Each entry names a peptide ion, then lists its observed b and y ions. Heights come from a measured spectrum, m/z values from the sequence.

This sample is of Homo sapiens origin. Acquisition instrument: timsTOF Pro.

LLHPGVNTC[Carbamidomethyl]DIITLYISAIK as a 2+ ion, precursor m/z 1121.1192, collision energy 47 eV
[331.23, 40] = y3
[364.23, 100] = b3
[418.27, 27] = y4
[461.29, 31] = b4
[531.35, 47] = y5
[617.38, 19] = b6
[694.41, 27] = y6
[731.42, 9] = b7
[807.50, 17] = y7
[1107.53, 30] = b10

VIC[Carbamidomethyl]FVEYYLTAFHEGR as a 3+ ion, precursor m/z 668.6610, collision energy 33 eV
[213.16, 18] = b2
[249.62, 40] = y4²⁺
[323.16, 49] = y5²⁺
[361.18, 27] = y3
[373.19, 23] = b3
[409.20, 56] = y7²⁺
[465.74, 44] = y8²⁺
[498.24, 67] = y4
[520.26, 38] = b4
[547.27, 27] = y9²⁺
[628.81, 40] = y10²⁺
[645.31, 33] = y5
[693.33, 86] = y11²⁺
[716.35, 100] = y6
[742.86, 56] = y12²⁺
[748.37, 14] = b6
[816.40, 55] = y13²⁺
[817.40, 19] = y7
[896.41, 29] = y14²⁺
[930.48, 7] = y8
[952.95, 45] = y15²⁺
[1093.54, 33] = y9
[1256.61, 35] = y10
[1385.65, 7] = y11

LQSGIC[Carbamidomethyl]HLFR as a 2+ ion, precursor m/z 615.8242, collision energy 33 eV
[242.15, 38] = b2
[322.19, 31] = y2
[329.18, 7] = b3
[386.20, 44] = b4
[435.27, 57] = y3
[499.29, 44] = b5
[572.33, 100] = y4
[659.32, 16] = b6
[732.36, 68] = y5
[796.38, 46] = b7
[845.45, 29] = y6
[902.47, 35] = y7
[989.50, 61] = y8
[1056.53, 16] = b9
[1117.56, 32] = y9

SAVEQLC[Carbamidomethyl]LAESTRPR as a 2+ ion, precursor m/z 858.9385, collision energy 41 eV
[258.14, 81] = b3
[272.17, 100] = y2
[387.19, 14] = b4
[515.25, 81] = b5
[529.32, 53] = y4
[616.35, 70] = y5
[628.33, 43] = b6
[745.40, 76] = y6
[788.36, 36] = b7
[816.43, 14] = y7
[901.44, 16] = b8
[929.52, 30] = y8
[972.48, 61] = b9
[1089.55, 53] = y9
[1459.73, 50] = y12